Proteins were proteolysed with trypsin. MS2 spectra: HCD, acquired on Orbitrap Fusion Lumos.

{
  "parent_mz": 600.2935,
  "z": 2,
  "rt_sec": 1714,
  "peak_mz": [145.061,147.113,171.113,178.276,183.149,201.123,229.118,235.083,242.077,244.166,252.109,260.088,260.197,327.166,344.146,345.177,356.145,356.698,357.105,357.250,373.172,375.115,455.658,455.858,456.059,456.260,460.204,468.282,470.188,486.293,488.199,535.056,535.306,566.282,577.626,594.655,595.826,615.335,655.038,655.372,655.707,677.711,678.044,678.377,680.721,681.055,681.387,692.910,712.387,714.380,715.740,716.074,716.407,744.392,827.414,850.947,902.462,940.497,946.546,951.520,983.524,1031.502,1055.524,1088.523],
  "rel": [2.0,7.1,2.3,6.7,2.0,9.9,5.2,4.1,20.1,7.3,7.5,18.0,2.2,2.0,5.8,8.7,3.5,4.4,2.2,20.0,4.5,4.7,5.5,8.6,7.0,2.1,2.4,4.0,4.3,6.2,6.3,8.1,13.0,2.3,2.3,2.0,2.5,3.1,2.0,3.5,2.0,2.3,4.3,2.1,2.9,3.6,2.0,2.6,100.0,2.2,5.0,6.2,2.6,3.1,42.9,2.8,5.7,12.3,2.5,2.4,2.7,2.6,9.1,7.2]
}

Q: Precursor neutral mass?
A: That works out to 1198.572 Da: (m/z − 1.00728) × 2.

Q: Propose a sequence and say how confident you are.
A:
1. GSDLDPEEPIK | 0.99

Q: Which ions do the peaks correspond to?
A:
712.387  y6+
827.414  y7+
242.077  b3-H2O+
357.250  y3+
260.088  b3+
940.497  y8+
201.123  internal DL-CO
1055.524  y9+
345.177  a4+
147.113  y1+
488.199  b5+
486.293  y4+
344.146  internal DLD
229.118  internal DL
373.172  b4+
356.698  y6++
470.188  b5-H2O+
468.282  y4-H2O+
356.145  internal PEE
615.335  y5+
460.204  a5+
566.282  internal PEEPI
260.197  y2+
145.061  b2+

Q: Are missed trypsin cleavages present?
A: It has none.

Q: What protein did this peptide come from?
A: SKA complex subunit 1 (SKA1, Q96BD8, Homo sapiens), residues 107 to 117.